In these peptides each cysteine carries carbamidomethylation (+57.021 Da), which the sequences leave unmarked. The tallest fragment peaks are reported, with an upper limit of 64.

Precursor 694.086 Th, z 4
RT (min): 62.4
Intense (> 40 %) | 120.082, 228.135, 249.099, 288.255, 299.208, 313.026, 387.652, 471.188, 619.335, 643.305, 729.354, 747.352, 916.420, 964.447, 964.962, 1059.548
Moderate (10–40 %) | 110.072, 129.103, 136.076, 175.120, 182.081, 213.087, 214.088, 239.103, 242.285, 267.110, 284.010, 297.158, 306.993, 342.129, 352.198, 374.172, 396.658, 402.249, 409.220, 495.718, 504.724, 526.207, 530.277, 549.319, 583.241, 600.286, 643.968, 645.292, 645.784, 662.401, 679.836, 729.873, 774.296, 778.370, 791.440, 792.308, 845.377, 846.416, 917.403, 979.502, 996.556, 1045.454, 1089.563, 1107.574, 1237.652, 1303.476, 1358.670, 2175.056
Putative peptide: TIHM(ox)TFVPDEEVGGHQGMELFVQR
Match probability: 0.99
Could also be: none
PTMs: oxidation on M4; Calculated mass: 2772.3000 Da; Matched intensity: 28%; Source protein: Aminoacylase-1 (ACY1, Q03154); Residues: 138-161; Precursor neutral mass: 2772.315 Da
Labelled peaks: imm H = 110.072, imm F = 120.082, y1 = 175.120, int(PDE) = 342.129, b3 = 352.198, b6^2 = 374.172, y3 = 402.249, y4 = 549.319, b5 = 600.286, y17^3 = 643.305, y5 = 662.401, y12^2 = 679.836, b6 = 747.352, y6 = 791.440, b7 = 846.416, b17-18^2 = 917.403, y17^2 = 964.447, y8 = 979.502, y9-18 = 1089.563, y9 = 1107.574, y12 = 1358.670

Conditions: Origin (species): Homo sapiens. The digest was prepared with trypsin. Spectra were acquired by HCD fragmentation.